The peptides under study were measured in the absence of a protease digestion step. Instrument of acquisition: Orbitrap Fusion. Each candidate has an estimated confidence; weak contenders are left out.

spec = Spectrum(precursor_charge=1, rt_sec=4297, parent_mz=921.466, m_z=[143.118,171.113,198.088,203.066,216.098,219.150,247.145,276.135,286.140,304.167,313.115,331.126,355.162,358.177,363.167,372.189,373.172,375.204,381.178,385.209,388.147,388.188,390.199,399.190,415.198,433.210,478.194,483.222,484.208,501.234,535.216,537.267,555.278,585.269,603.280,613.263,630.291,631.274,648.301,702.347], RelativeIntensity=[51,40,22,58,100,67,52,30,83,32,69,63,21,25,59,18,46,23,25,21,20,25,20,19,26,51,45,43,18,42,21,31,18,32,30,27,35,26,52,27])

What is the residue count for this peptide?
9 residues.

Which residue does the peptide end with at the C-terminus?
That is valine (V).

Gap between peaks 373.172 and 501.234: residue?
A gap of 128.062 fits glutamine (Q), residue mass 128.059.

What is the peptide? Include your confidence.
1) GLDSQFVGV (almost certain, 98%)

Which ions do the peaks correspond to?
143.12 [a2], 171.11 [b2], 286.14 [b3], 304.17 [internal-FVG], 313.12 [internal-DSQ-H2O], 331.13 [internal-DSQ], 355.16 [b4-H2O], 363.17 [internal-SQF], 373.17 [b4], 375.20 [internal-QFV], 478.19 [internal-DSQF], 483.22 [b5-H2O], 484.21 [b5-NH3], 501.23 [b5], 630.29 [b6-H2O], 631.27 [b6-NH3], 648.30 [b6]

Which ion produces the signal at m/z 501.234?
Identity of m/z 501.234: b5 - the first 5 residues (GLDSQ), charge 1+.

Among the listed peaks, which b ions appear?
b2, b3, b4, b5 and b6.

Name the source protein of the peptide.
Sodium- and chloride-dependent creatine transporter 1 (SLC6A8, P48029), residues 414 to 422.